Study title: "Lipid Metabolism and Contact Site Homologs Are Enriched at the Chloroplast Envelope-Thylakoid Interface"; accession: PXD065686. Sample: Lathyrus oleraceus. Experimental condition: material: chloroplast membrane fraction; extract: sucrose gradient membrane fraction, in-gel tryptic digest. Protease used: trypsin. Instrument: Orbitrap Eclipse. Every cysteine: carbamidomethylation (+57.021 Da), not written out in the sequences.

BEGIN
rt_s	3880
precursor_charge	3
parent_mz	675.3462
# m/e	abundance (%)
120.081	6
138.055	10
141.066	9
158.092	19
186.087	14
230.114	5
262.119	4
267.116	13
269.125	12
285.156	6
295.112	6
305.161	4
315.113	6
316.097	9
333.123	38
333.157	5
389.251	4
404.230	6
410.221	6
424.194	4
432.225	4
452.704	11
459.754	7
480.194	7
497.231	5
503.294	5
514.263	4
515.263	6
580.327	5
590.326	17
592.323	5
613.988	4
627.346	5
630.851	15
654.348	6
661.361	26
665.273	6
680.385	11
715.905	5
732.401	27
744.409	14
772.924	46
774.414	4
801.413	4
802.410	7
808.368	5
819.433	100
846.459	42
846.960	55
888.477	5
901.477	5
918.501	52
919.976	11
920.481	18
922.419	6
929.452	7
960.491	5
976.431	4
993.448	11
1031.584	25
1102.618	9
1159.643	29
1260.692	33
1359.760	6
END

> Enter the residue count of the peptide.
Number of residues: 21.

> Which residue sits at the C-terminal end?
K = lysine.

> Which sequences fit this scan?
NAM(+15.99)FGGAVTGALVSAASNNKK 0.99

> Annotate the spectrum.
y3 389.251, y4 503.294, y5 590.326, y6 661.361, y7 732.401, y8 819.433, y8^2 410.221, y9 918.501, y9^2 459.754, y10 1031.584, y11 1102.618, y12 1159.643, y12^2 580.327, y13 1260.692, y13^2 630.851, y14 1359.760, y14^2 680.385, y15^2 715.905, y16^2 744.409, y17^2 772.924, y18^2 846.459, y19^2 919.976, b2 186.087, b3 333.123, b4 480.194, b7 665.273, b11 993.448, y8-NH3 802.410, y9-NH3 901.477, b3-CH4SO 269.125, b3-H2O 315.113, b3-NH3 316.097, b11-CH4SO 929.452, a2 158.092, internal TGA 230.114, internal FGG 262.119, internal M(+15.99)F-CO 267.116, internal GGAV 285.156, internal M(+15.99)F 295.112, internal FGGA 333.157, imm(F) 120.081, y18^2 iso1 846.960, y19^2 iso1 920.481

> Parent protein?
Outer envelope pore protein 16, chloroplastic (OEP16, Q41050, Pisum sativum), residues 102 to 122.